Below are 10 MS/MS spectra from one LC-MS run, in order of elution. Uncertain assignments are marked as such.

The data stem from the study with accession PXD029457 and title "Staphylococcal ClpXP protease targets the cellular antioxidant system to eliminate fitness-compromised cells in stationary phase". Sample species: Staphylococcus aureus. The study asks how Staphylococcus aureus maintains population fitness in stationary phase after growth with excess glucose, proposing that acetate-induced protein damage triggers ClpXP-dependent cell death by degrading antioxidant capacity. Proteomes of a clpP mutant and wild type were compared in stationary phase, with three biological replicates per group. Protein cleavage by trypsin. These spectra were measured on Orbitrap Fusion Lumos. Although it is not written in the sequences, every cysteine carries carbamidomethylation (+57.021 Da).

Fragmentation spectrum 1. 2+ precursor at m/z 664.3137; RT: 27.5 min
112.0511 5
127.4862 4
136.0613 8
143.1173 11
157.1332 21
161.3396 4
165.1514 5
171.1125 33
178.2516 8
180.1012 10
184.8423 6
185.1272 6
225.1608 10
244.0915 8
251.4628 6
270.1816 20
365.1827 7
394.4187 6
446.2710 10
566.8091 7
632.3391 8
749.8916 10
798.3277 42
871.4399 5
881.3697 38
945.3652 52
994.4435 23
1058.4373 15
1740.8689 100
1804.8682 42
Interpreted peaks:
| m/z | ion |
|---|---|
| 143.1173 | a2 |
| 171.1125 | b2 |
| 270.1816 | b3 |
| 365.1827 | y2 |
| 798.3277 | y7 |
| 881.3697 | y8-CH4SO |
| 945.3652 | y8 |
| 994.4435 | y9-CH4SO |
ID: VAVIM(ox)GSSSDW(diox)K, 0.40; or something unlisted, 0.60
Neutral mass: 1326.613 Da

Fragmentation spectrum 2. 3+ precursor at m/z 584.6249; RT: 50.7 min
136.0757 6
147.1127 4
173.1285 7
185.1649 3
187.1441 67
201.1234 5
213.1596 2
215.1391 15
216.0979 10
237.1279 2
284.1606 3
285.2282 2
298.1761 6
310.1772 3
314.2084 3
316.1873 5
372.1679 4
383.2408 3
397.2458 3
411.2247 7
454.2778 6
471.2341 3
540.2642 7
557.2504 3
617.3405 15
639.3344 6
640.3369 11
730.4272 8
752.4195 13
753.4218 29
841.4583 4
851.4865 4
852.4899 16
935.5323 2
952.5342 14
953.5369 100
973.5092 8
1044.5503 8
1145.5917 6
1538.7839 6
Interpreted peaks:
| m/z | ion |
|---|---|
| 136.0757 | imm. Y |
| 147.1127 | y1 |
| 216.0979 | b2 |
| 383.2408 | y3 |
| 454.2778 | y4 |
| 617.3405 | y5 |
| 730.4272 | y6 |
| 841.4583 | y7-NH3 |
| 973.5092 | y8 |
| 1044.5503 | y9 |
| 1145.5917 | y10 |
ID: TNLDYTADQIYAHVK, 0.99
Modifications: none | Chemical formula: C78H118N20O26 | Neutral mass: 1750.853 Da

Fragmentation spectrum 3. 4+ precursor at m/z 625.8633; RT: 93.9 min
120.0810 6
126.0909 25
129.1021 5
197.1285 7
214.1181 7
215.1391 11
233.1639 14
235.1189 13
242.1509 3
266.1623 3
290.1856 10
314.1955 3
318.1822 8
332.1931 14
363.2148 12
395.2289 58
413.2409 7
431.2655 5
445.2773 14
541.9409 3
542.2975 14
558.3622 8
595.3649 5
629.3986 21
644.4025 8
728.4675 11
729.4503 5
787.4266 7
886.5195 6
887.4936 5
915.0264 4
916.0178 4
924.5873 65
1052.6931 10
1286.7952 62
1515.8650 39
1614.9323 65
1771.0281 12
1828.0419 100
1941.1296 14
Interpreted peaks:
| m/z | ion |
|---|---|
| 120.0810 | imm. F |
| 126.0909 | imm. K(ac)-NH3 |
| 129.1021 | y1-H2O |
| 197.1285 | int. PV |
| 214.1181 | int. VN |
| 215.1391 | a2 |
| 235.1189 | int. PH |
| 266.1623 | int. HK |
| 290.1856 | int. K(ac)F-CO |
| 318.1822 | int. K(ac)F |
| 332.1931 | y4 |
| 363.2148 | int. PHK |
| 395.2289 | b3-H2O |
| 413.2409 | b3 |
| 431.2655 | int. IK(ac)F |
| 445.2773 | y5 |
| 542.2975 | b4-H2O |
| 558.3622 | y6 |
| 629.3986 | y7 |
| 728.4675 | y8 |
| 924.5873 | y10 |
| 1052.6931 | y11 |
| 1286.7952 | y13 |
| 1515.8650 | y15 |
| 1614.9323 | y16 |
| 1771.0281 | y18 |
| 1828.0419 | y19 |
| 1941.1296 | y20 |
ID: EIK(ac)FIGGVVNDPHKPVVAILGGAK, 0.80; or (ac)-EIKFIGGVVNDPHKPVVAILGGAK, 0.05
Neutral mass: 2499.424 Da

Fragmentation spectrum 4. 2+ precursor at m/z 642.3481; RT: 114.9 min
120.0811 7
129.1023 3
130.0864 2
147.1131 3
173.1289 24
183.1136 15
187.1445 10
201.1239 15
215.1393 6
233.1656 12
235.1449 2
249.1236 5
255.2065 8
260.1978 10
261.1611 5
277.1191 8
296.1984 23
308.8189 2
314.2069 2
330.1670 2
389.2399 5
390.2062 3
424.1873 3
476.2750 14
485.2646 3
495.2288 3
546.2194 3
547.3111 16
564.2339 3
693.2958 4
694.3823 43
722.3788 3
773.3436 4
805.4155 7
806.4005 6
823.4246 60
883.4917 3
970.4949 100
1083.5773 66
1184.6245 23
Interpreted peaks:
| m/z | ion |
|---|---|
| 120.0811 | imm. F |
| 129.1023 | y1-H2O |
| 130.0864 | y1-NH3 |
| 147.1131 | y1 |
| 173.1289 | a2 |
| 183.1136 | b2-H2O |
| 187.1445 | int. TL-CO |
| 201.1239 | b2 |
| 215.1393 | int. TL |
| 233.1656 | int. LF-CO |
| 249.1236 | int. FE-CO |
| 260.1978 | y2 |
| 261.1611 | int. LF |
| 277.1191 | int. FE |
| 296.1984 | b3-H2O |
| 314.2069 | b3 |
| 330.1670 | int. SEL |
| 389.2399 | y3 |
| 390.2062 | int. LFE |
| 424.1873 | int. FEF |
| 476.2750 | y4 |
| 495.2288 | int. FEFA |
| 547.3111 | y5 |
| 694.3823 | y6 |
| 805.4155 | y7-H2O |
| 806.4005 | y7-NH3 |
| 823.4246 | y7 |
| 970.4949 | y8 |
| 1083.5773 | y9 |
| 1184.6245 | y10 |
ID: VTLFEFASELK, 0.99
Modifications: none | Chemical formula: C61H94N12O18 | Protein: Alkyl hydroperoxide reductase subunit F (ahpF, P66012) | Residues: 371-381 | Organism: Staphylococcus aureus | Neutral mass: 1282.682 Da

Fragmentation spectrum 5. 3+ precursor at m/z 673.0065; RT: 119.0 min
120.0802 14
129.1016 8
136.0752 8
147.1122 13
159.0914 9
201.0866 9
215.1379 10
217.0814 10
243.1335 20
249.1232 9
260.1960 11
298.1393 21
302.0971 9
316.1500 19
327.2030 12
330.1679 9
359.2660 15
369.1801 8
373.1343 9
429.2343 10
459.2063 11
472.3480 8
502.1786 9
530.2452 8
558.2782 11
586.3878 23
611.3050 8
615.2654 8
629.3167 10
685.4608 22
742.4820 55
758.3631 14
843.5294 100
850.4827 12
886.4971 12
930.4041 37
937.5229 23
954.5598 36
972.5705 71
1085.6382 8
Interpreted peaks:
| m/z | ion |
|---|---|
| 129.1016 | y1-H2O |
| 147.1122 | y1 |
| 201.0866 | int. EA |
| 215.1379 | int. IE-CO |
| 217.0814 | int. SE |
| 243.1335 | int. IE |
| 260.1960 | y2 |
| 298.1393 | b3-H2O |
| 302.0971 | int. EGD |
| 316.1500 | b3 |
| 327.2030 | int. VNI |
| 359.2660 | y3 |
| 373.1343 | int. AEGD |
| 459.2063 | int. DIET |
| 472.3480 | y4 |
| 586.3878 | y5 |
| 685.4608 | y6 |
| 742.4820 | y7 |
| 843.5294 | y8 |
| 954.5598 | y9-H2O |
| 972.5705 | y9 |
ID: VSEN(deam)EAEGDIETGVNIVLK, 0.75; or VSENEAEGDIETGVNIVLK isolated at M+1, 0.10
Protein: Chaperonin GroEL (groEL, Q08854) | Residues: 425-443 | Organism: Staphylococcus aureus | Neutral mass: 2015.998 Da

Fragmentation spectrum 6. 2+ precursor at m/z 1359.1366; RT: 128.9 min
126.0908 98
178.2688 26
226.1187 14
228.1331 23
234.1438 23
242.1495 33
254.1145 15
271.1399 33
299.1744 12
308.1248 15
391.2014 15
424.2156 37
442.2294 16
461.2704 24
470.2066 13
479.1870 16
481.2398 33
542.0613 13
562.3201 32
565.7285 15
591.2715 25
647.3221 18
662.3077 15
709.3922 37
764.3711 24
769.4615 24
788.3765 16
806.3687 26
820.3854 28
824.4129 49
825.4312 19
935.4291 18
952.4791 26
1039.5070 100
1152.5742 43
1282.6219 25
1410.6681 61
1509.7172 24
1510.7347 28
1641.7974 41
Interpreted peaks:
| m/z | ion |
|---|---|
| 126.0908 | imm. K(ac)-NH3 |
| 228.1331 | int. K(ac)G |
| 234.1438 | y2 |
| 242.1495 | int. AK(ac) |
| 254.1145 | b3-H2O |
| 308.1248 | int. GYS |
| 424.2156 | b4-H2O |
| 442.2294 | b4 |
| 461.2704 | y4 |
| 481.2398 | b5-H2O |
| 562.3201 | y5 |
| 662.3077 | b6 |
| 709.3922 | y6 |
| 820.3854 | b8 |
| 824.4129 | y7 |
| 935.4291 | y8-NH3 |
| 952.4791 | y8 |
| 1039.5070 | y9 |
| 1152.5742 | y10 |
| 1410.6681 | y12 |
| 1509.7172 | y13 |
ID: EAAK(ac)GYSAEQMVEELSQDFTNISK, 0.90
Modifications: acetylation on K4 | Chemical formula: C116H181N29O44S | Protein: DNA starvation/stationary phase protection protein (dps, W8TUK8) | Residues: 84-107 | Organism: Staphylococcus aureus | Neutral mass: 2716.259 Da

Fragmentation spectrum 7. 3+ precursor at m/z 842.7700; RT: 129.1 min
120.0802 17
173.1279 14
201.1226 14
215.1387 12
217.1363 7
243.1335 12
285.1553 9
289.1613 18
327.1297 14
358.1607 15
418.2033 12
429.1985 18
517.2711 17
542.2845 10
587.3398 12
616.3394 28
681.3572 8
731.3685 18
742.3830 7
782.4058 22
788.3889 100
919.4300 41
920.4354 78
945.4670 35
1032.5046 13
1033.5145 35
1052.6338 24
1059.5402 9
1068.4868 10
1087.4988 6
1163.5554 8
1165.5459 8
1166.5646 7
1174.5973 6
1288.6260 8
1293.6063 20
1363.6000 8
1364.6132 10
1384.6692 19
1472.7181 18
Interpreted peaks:
| m/z | ion |
|---|---|
| 173.1279 | a2 |
| 201.1226 | b2 |
| 681.3572 | y6 |
| 782.4058 | y7 |
| 945.4670 | y8 |
| 1384.6692 | y12 |
ID: SLLDIEAVTLSPNDLYTW(kyn)SSGIK, 0.25; or something unlisted, 0.75
Neutral mass: 2525.288 Da

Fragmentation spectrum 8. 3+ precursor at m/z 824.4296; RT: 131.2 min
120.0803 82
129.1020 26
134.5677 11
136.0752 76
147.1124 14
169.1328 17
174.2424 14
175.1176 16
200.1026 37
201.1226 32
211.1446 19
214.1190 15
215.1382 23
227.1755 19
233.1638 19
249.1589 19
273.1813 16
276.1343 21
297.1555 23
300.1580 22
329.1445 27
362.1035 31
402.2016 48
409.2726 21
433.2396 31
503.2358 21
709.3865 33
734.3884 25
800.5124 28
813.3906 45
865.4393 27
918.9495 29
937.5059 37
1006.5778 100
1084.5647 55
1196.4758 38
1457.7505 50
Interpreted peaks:
| m/z | ion |
|---|---|
| 120.0803 | imm. F |
| 129.1020 | y1-H2O |
| 136.0752 | imm. Y |
| 147.1124 | y1 |
| 214.1190 | b2 |
| 329.1445 | b3 |
| 433.2396 | y4 |
| 709.3865 | y6 |
| 1084.5647 | y9 |
ID: VNDILTTGAEPLYFLDYIATNK, 0.90
Modifications: none | Chemical formula: C114H175N25O36 | Protein: Phosphoribosylformylglycinamidine cyclo-ligase (purM, P67721) | Residues: 89-110 | Organism: Staphylococcus aureus | Neutral mass: 2470.267 Da

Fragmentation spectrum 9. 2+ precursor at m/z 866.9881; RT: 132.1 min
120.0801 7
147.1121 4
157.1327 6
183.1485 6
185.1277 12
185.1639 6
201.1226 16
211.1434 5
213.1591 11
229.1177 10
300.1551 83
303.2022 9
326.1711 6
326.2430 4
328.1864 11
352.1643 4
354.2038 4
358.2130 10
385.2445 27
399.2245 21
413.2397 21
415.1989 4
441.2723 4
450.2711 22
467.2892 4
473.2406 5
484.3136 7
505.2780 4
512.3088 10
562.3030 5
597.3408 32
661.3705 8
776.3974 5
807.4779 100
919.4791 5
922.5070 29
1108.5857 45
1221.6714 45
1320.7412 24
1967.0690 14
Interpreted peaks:
| m/z | ion |
|---|---|
| 120.0801 | imm. F |
| 147.1121 | y1 |
| 157.1327 | a2 |
| 183.1485 | int. PI-CO |
| 185.1277 | b2 |
| 185.1639 | int. IV-CO |
| 201.1226 | int. DI-CO |
| 211.1434 | int. PI |
| 213.1591 | int. IV |
| 229.1177 | int. DI |
| 300.1551 | b3 |
| 303.2022 | y3 |
| 326.1711 | int. DPI |
| 326.2430 | int. IVL |
| 328.1864 | int. DIV |
| 352.1643 | int. FFG |
| 358.2130 | int. PIF |
| 385.2445 | a4 |
| 399.2245 | int. ADIV |
| 413.2397 | b4 |
| 415.1989 | int. LWD |
| 441.2723 | int. DIVL |
| 450.2711 | y4 |
| 473.2406 | int. DPIF |
| 484.3136 | a5 |
| 505.2780 | int. PIFF |
| 512.3088 | b5 |
| 562.3030 | int. PIFFG |
| 597.3408 | y5 |
| 661.3705 | int. PIFFGV |
| 807.4779 | y7 |
| 922.5070 | y8 |
| 1108.5857 | y9 |
| 1221.6714 | y10 |
| 1320.7412 | y11 |
ID: LADIVLWDPIFFGVK, 0.99
Modifications: none | Chemical formula: C87H129N17O20 | Protein: Urease subunit alpha (ureC, P67403) | Residues: 433-447 | Organism: Staphylococcus aureus | Neutral mass: 1731.962 Da

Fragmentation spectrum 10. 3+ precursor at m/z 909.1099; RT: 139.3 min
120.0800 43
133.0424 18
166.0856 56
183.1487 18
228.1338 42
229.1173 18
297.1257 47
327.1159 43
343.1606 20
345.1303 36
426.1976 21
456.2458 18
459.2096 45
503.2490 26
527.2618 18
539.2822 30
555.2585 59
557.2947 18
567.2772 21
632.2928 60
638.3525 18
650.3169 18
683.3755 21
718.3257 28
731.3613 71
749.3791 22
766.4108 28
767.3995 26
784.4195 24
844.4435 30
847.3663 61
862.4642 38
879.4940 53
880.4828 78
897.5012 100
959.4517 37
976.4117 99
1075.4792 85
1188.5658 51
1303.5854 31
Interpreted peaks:
| m/z | ion |
|---|---|
| 120.0800 | imm. F |
| 133.0424 | imm. C(cam) |
| 166.0856 | y1 |
| 228.1338 | b2 |
| 297.1257 | y2 |
| 343.1606 | int. LDN |
| 456.2458 | b4 |
| 503.2490 | int. PLYE |
| 555.2585 | int. PSCPL |
| 632.2928 | int. PLYEE |
| 683.3755 | b6 |
| 718.3257 | int. PSCPLY |
| 731.3613 | int. PLYEEV |
| 766.4108 | b7-H2O |
| 767.3995 | b7-NH3 |
| 784.4195 | b7 |
| 879.4940 | b8-H2O |
| 880.4828 | b8-NH3 |
| 897.5012 | b8 |
ID: VQLDNLTLPSCPLYEEVLDTQMF, 0.90
Modifications: only the fixed ones | Chemical formula: C121H189N27O40S2 | Protein: UPF0358 protein SAV1112 (SAV1112, Q99UZ0) | Residues: 28-50 | Organism: Staphylococcus aureus | Neutral mass: 2724.308 Da